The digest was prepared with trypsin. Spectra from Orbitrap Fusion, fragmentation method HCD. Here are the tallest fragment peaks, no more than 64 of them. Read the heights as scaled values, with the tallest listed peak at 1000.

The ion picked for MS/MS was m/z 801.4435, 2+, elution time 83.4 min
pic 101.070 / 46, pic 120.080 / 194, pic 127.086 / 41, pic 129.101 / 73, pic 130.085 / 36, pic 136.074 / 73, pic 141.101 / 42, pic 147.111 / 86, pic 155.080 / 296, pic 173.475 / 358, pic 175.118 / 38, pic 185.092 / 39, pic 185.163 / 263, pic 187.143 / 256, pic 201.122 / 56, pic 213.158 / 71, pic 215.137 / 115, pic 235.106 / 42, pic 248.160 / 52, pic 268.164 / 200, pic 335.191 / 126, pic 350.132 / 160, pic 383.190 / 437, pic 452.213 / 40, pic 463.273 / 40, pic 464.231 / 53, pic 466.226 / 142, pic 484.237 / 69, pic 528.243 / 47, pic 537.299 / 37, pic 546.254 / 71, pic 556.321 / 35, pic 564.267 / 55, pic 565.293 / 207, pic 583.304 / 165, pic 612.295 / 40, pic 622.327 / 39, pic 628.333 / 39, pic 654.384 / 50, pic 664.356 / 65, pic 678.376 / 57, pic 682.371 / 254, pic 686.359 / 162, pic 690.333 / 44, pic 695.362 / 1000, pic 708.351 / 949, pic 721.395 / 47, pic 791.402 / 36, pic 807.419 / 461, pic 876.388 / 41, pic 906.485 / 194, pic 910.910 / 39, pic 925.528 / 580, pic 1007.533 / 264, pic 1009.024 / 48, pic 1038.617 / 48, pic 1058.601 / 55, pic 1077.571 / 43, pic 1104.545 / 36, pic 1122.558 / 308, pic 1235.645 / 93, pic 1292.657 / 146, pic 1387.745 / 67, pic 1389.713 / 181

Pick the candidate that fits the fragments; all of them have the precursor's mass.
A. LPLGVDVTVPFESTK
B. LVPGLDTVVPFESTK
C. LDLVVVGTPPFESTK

B: LVPGLDTVVPFESTK.

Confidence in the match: very strong
Annotation:
- 695.362: y(13)++
- 708.351: y(6)+
- 807.419: y(7)+
- 383.190: internal PGLD
- 1122.558: y(10)+
- 155.080: internal PG
- 1007.533: y(9)+
- 185.163: a(2)+
- 268.164: internal PGL
- 906.485: y(8)+
- 120.080: imm. F
- 1389.713: y(13)+
- 583.304: internal PGLDTV
- 686.359: y(13)-H2O++
- 1292.657: y(12)+
- 335.191: y(3)+
- 1235.645: y(11)+
- 147.111: y(1)+
- 129.101: y(1)-H2O+
- 213.158: b(2)+
- 484.237: internal PGLDT
- 678.376: b(7)-H2O+
- 201.122: internal TV
- 464.231: y(4)+
- 248.160: y(2)+
- 127.086: internal PG-CO
- 1104.545: y(10)-H2O+
- 130.085: y(1)-NH3+